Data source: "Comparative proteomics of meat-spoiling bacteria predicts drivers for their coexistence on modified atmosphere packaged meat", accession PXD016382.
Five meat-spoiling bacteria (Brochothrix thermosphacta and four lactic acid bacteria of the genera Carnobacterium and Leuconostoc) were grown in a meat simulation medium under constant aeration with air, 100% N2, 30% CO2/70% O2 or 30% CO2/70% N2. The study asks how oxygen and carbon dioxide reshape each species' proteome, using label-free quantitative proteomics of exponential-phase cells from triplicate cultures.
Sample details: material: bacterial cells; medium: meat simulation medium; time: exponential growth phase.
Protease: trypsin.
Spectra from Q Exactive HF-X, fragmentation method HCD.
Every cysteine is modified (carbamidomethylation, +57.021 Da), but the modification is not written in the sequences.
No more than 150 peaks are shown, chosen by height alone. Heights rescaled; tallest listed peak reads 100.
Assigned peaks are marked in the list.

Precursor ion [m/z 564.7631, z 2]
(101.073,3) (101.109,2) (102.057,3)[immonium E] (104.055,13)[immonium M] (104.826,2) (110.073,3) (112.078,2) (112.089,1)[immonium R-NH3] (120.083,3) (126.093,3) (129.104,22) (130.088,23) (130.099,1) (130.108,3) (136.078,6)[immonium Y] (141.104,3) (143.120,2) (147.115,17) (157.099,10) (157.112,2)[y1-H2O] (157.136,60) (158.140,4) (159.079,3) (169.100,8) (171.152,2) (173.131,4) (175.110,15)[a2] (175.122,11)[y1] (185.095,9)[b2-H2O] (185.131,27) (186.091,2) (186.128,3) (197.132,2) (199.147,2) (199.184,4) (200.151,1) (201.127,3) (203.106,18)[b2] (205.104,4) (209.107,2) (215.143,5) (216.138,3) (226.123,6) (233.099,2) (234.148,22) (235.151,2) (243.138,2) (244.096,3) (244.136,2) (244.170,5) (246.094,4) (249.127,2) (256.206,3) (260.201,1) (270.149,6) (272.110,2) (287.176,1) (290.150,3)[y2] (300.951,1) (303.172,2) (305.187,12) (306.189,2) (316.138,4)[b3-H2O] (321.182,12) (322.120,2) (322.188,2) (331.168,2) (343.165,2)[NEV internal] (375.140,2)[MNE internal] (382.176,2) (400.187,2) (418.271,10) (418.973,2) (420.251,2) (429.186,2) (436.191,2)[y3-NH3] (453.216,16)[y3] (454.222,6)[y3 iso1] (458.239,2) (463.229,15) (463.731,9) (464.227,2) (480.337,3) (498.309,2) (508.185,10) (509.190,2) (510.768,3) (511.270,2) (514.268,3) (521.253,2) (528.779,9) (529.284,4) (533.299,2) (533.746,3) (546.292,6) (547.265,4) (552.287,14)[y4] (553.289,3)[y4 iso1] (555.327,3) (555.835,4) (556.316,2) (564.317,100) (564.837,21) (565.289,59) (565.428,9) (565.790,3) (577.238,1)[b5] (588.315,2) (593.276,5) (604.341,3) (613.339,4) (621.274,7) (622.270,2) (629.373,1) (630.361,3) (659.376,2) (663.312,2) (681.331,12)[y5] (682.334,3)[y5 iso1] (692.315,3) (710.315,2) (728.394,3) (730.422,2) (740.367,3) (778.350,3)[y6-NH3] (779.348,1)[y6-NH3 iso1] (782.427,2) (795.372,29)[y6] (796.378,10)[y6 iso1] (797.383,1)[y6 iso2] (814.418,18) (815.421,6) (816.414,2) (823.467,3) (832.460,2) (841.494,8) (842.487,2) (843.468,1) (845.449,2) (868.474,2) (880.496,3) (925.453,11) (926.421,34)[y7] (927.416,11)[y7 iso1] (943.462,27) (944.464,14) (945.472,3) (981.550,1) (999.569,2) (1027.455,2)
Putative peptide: TTMNEVYDR
Certainty: almost certain
Modifications: none
Theoretical neutral mass: 1127.4917 Da
Mass error: +17.6 ppm
Bonds covered: 7 of 8
Measured neutral mass: 1127.512 Da
Residues the ladder does not order: none